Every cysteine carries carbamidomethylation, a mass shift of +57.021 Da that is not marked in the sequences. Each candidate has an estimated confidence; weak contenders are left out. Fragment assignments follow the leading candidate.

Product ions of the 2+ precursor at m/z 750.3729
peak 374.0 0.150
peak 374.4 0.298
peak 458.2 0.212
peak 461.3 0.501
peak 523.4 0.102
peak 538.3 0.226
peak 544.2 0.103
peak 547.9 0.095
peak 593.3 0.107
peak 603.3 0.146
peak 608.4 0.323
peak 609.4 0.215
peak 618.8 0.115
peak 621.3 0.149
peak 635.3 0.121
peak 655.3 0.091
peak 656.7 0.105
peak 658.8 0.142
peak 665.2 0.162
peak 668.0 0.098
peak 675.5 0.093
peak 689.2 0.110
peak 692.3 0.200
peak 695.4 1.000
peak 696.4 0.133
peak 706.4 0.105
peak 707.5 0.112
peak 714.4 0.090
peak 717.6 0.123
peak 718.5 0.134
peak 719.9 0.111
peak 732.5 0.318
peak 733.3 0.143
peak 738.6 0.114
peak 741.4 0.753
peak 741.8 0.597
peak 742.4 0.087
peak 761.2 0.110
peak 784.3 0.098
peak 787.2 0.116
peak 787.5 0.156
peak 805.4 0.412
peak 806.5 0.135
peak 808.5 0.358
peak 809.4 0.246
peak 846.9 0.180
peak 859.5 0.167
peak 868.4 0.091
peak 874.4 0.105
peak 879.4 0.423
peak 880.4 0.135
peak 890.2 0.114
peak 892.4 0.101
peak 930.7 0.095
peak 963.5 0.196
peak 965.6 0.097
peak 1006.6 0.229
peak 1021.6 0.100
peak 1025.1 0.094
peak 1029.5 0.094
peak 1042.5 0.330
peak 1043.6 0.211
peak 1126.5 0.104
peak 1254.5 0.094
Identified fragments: y5 461.3; y6 608.4; y7 695.4; y8 808.5; y9 879.4; y10 1042.5; b5 458.2; b6 621.3; b7 692.3; b8 805.4; b9 892.4; b11 1126.5; b6-H2O 603.3; b9-H2O 874.4; b10-H2O 1021.6; a6 593.3; p-H2O(2+) 741.4; y7 iso1 696.4; b8 iso1 806.5; y9 iso1 880.4; y10 iso1 1043.6
Best hit: VATGEYALSFSGAAR, 99%
Modifications: none
Elemental formula: C66H102N18O22
Monoisotopic mass: 1498.7416 Da
Precursor error: -6.9 ppm
Intensity explained: 48%
Cleavages seen: 7 of 14
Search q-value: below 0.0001
Protein match: Profilin (AB1Y20_006417, A0AB34ICQ2)
Observed mass: 1498.731 Da
Residues the ladder does not order: V1-E5, G12-R15

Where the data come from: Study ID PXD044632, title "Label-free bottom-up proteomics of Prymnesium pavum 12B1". Species of origin: Prymnesium parvum. Recorded for this sample: strain: 12B1; material: lyophilized cell pellet; extract: tryptic peptides (urea/SDS lysate). The proteins underwent trypsin digestion. The fragmentation method was CID, and the measurements were made on Orbitrap Fusion. Fragment masses are of low resolution, good to about 0.5 m/z.